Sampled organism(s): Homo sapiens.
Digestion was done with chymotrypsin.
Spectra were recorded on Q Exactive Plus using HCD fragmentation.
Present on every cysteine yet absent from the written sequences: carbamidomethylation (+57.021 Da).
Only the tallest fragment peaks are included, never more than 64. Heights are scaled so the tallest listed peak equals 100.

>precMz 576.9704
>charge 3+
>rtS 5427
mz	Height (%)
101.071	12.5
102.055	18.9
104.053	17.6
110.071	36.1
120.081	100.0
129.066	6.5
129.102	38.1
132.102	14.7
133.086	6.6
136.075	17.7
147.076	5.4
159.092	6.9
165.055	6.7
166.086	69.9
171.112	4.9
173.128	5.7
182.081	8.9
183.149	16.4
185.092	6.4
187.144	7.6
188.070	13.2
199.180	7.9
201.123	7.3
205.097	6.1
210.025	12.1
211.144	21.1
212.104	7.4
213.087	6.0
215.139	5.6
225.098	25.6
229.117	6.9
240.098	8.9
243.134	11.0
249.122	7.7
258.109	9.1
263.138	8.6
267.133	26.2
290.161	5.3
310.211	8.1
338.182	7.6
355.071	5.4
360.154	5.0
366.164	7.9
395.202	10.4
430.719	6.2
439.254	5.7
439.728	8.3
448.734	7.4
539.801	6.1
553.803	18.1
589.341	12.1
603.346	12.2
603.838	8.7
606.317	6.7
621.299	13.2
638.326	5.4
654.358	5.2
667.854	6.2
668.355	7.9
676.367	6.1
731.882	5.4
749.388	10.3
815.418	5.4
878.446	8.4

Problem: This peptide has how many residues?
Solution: 15 residues.

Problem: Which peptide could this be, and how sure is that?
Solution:
* HSLGPEKFPLVEQTF [confident, 99%]

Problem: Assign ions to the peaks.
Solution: 101.07 (immonium Q) | 102.06 (immonium E) | 110.07 (immonium H) | 120.08 (immonium F) | 166.09 (y1) | 171.11 (int(LG)) | 173.13 (int(SL-28)) | 183.15 (int(PL-28)) | 201.12 (int(SL)) | 211.14 (int(PL)) | 225.10 (b2) | 229.12 (int(VE)) | 240.10 (int(EQ-18)) | 249.12 (y2-18) | 258.11 (int(EQ)) | 267.13 (y2) | 310.21 (int(PLV)) | 338.18 (b3) | 395.20 (b4) | 439.25 (int(PLVE)) | 439.73 (b8-18^2) | 448.73 (b8^2) | 553.80 (b10^2) | 603.35 (b11^2) | 621.30 (b6) | 667.85 (b12^2) | 668.36 (int(PLVEQT)) | 731.88 (b13^2) | 749.39 (b7) | 815.42 (y7-18) | 878.45 (b8-18)

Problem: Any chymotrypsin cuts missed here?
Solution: 2 skipped, after L3 and L10.

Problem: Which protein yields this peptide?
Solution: Synapsin-3 (SYN3, O14994), residues 216 to 230.

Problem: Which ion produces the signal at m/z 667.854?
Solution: At m/z 667.854: b12^2, corresponding to the first 12 residues (HSLGPEKFPLVE), charge 2+.